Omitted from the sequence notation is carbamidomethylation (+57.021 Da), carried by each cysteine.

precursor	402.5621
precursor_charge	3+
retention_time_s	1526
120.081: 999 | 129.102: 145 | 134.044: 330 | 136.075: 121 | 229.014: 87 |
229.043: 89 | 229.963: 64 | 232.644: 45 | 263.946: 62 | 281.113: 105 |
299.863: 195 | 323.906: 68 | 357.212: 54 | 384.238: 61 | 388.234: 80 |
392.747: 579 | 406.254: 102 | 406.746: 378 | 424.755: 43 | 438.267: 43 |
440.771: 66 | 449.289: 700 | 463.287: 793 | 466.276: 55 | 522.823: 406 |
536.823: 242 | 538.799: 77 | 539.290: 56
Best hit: KRSRGQVLFD (very high, 99%)
PTMs: none | Chemical formula: C52H88N18O15 | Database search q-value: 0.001 | Source protein: Band 4.1-like protein 3 (EPB41L3, Q9Y2J2) | Residues: 128-137 | Protein's organism: Homo sapiens | Observed mass: 1204.664 Da | Order taken from the database: R2-Q6
Marked peaks: immonium F 120.081, b8++ 463.287, b7++ 406.746, y1 134.044, b9++ 536.823, y2 281.113, y9++ 539.290, b6++ 357.212

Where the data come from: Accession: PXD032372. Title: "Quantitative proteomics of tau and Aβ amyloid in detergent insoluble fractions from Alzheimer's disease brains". The sample derives from Homo sapiens. Sample details: material: frontal cortex; clinical group: Alzheimer's disease. Proteins were cut into peptides with Lys-N. Fragmentation was carried out by HCD, with Orbitrap Eclipse as the instrument.